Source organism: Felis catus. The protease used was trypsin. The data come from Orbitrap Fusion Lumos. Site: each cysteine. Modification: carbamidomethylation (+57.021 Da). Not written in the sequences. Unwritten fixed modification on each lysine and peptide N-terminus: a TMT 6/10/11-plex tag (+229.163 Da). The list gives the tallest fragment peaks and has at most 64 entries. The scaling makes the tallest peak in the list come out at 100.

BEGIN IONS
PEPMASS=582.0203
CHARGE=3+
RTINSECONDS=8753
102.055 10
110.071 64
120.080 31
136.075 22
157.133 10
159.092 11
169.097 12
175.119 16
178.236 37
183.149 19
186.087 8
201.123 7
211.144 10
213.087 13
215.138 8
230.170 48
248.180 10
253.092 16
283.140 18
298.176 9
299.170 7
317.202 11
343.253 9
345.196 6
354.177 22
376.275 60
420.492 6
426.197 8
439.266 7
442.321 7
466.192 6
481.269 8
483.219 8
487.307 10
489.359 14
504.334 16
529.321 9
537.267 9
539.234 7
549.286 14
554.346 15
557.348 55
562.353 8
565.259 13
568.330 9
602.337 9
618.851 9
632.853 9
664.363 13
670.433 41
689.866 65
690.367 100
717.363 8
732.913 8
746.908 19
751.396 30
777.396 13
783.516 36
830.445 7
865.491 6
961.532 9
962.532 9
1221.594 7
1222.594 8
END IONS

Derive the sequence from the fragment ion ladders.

The 3+ precursor at m/z 582.0203 corresponds to a neutral mass of 1743.039 Da.

Stepping through the y ions from the C-terminus, beginning from water plus a proton (19.018):
y1 376.275: +357.257 = K(+229.16)
y2 504.334: +128.059 = Q
y3 664.363: +160.029 = C(+57.02)
y4 751.396: +87.033 = S
y6 961.532: +210.136 = possibly L/I + P (order not shown)
Last y -> MH+ (whole peptide): 782.51 = a gap that this step does not resolve

Series: b; read from: N-terminus; start: a proton (1.007):
b1 343.253: +342.246 = L/I with the terminal +229.16
b2 442.321: +99.068 = V
b3 557.348: +115.027 = D
b4 670.433: +113.085 = L/I
b5 783.516: +113.083 = L/I

That gives LVDLL[gap 210.136]SCQK; these steps do not settle the rest. Leu and Ile weigh the same, so both are written L.

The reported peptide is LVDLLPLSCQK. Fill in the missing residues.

The gap of 210.136 is PL, calculated 210.137.
Peptide mass: 1743.037 Da (calculated).

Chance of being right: 99%
Annotated peaks:
- cleaved tag, 230.170
- internal PLS, 298.176
- b1, 343.253
- y1, 376.275
- b2, 442.321
- y6(2+), 481.269
- y2-NH3, 487.307
- y2, 504.334
- b3, 557.348
- y3, 664.363
- b4, 670.433
- y4, 751.396
- b5, 783.516
- y6, 961.532
- y6 13C, 962.532